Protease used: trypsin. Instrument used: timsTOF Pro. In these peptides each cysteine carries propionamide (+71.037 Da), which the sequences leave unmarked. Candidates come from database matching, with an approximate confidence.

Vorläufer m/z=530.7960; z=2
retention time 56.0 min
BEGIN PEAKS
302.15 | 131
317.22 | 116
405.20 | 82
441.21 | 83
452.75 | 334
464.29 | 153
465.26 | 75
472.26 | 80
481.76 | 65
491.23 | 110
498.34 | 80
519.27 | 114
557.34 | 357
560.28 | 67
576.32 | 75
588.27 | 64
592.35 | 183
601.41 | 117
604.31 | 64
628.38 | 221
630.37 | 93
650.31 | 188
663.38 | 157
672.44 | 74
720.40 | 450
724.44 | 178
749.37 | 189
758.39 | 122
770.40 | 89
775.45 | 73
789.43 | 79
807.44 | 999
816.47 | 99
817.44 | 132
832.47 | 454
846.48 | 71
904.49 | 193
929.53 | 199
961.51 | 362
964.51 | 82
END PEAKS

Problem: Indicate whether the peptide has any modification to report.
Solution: None.

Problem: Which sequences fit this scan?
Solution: VGPSGAQFLGK - 0.99

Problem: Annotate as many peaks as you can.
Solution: 317.22 = y3; 441.21 = int. PSGAQ; 452.75 = y9 2+; 464.29 = y4; 472.26 = y10-H2O 2+; 592.35 = y5; 663.38 = y6; 720.40 = y7; 789.43 = y8-H2O; 807.44 = y8; 904.49 = y9; 961.51 = y10

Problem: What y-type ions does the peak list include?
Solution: y3, y4, y5, y6, y7, y8, y9 and y10.

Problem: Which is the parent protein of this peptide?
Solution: Ankyrin-2 (ANK2, Q01484), residues 1033 to 1043.

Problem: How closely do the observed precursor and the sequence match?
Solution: m/z calculated: 530.7929. Resulting error: +5.8 ppm.

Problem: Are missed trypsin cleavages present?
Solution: Missed sites: 0.